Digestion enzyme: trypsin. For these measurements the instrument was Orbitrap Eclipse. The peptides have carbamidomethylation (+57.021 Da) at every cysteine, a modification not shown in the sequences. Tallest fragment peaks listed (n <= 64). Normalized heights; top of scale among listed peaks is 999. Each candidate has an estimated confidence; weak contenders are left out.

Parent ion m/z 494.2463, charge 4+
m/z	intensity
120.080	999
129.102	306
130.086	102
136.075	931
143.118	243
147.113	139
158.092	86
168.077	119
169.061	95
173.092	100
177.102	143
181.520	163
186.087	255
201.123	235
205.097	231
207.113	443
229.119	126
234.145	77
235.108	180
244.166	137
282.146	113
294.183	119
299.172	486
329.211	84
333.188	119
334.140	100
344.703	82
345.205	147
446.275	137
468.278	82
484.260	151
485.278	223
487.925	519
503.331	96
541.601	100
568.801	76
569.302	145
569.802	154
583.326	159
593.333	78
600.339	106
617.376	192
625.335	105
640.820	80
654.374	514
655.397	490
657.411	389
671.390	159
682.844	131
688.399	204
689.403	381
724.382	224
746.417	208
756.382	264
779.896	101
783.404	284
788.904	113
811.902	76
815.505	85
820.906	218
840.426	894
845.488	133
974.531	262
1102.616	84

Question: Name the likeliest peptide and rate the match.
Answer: YAVEFDM[Oxidation]KEVENSLRK
Assignment confidence: high

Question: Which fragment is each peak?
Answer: y1 +K = 147.11, y4 +SLR = 503.33, y5 +N = 617.38, y6 +E = 746.42, y7 +V = 845.49, y8 +E = 974.53, y9 +K = 1102.62, y10++ +M[Oxidation] = 625.34, y11++ +D = 682.84, y12++ +F = 756.38, y13++ +E = 820.91, b2 +YA = 235.11, y1-H2O = 129.10, y1-NH3 = 130.09, y5-NH3 = 600.34, y10-CH4SO++ = 593.33, y12-CH4SO++ = 724.38, y13-CH4SO++ = 788.90, y13-H2O++ = 811.90, a2 = 207.11, imm F = 120.08, imm Y = 136.08

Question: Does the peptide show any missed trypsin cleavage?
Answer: The count is 2, after K8 and R15.

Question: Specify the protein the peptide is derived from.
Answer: ATP-dependent zinc metalloprotease FTSH 12 (KIW84_044279, A0A9D4XHG0, Pisum sativum), residues 299 to 314.

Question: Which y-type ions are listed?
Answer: y1, y4, y5, y6, y7, y8, y9, y10, y11, y12 and y13.